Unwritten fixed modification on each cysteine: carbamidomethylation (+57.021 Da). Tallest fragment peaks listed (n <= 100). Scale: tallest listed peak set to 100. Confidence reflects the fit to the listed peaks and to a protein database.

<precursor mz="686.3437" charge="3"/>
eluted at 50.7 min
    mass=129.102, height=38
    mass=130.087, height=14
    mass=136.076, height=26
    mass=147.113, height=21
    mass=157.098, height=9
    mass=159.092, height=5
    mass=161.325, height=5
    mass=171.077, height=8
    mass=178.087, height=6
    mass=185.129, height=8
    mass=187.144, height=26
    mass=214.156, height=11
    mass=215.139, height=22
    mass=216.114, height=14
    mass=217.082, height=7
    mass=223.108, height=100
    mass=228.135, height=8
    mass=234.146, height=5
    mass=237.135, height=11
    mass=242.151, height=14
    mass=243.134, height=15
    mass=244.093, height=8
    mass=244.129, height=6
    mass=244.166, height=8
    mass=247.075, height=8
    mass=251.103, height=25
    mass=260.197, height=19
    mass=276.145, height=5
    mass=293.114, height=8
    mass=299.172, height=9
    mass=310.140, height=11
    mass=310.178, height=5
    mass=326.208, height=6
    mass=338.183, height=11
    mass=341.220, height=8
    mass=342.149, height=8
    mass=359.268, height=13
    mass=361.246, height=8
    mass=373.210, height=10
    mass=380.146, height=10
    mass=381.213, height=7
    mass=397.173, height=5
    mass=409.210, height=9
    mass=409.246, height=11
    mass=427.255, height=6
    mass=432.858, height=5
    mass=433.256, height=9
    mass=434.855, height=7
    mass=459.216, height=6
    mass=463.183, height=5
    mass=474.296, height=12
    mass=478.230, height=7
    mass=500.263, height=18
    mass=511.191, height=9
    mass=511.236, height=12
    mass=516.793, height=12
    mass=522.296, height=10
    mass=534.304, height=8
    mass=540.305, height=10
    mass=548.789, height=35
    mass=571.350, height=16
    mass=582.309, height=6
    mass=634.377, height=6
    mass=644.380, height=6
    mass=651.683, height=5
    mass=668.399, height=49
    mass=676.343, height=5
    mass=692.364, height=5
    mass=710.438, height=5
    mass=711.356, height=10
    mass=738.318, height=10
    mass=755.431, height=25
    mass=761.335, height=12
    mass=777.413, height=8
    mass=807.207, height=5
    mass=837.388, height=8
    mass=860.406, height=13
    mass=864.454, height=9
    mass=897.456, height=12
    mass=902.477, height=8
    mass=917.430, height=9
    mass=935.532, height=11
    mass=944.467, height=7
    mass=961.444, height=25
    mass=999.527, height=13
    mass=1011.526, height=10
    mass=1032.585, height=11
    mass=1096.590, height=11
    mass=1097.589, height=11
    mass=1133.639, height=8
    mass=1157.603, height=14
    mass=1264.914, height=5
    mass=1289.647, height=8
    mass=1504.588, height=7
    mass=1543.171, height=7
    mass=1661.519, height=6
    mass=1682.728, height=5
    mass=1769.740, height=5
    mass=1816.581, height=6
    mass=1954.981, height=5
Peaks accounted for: 129.102 (y1-H2O), 130.087 (y1-NH3), 136.076 (imm. Y), 147.113 (y1), 223.108 (a2), 237.135 (internal HV), 251.103 (b2), 260.197 (y2), 293.114 (internal YE), 310.140 (internal PPD), 338.183 (internal HVT), 342.149 (internal PPM[Oxidation]), 359.268 (y3), 380.146 (b3), 397.173 (internal SPPD), 409.210 (internal PPDV), 474.296 (y4), 500.263 (y9²⁺), 511.191 (b4), 511.236 (internal EMLH), 516.793 (y10-CH4SO²⁺), 522.296 (internal PPDVL), 548.789 (y10²⁺), 571.350 (y5), 668.399 (y6), 755.431 (y7), 761.335 (b6), 860.406 (b7), 902.477 (y8), 961.444 (b8), 999.527 (y9), 1096.590 (y10), 1097.589 (y10 isotope)
Candidates, best first:
* SYEMLHVTPPM[Oxidation]SPPDVLK (confidence 99%)
Modifications: oxidation on M11
Elemental formula: C92H145N21O28S2
Calculated mass: 2056.0009 Da
Share of listed intensity explained: 53%
Backbone bonds with an ion: 15 of 17
Protein: Sulfide:quinone oxidoreductase, mitochondrial (SQOR, Q9Y6N5)
Order taken from the database: S1-Y2, L5-H6

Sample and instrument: Species sampled: Homo sapiens. Conditions of this sample: clinical group: histologically normal; time: adult; material: monocytes; extract: basic reversed-phase peptide fractionation; method: basic reversed-phase fractionation, LTQ Orbitrap Elite; fraction: 21. Peptides were fragmented with HCD.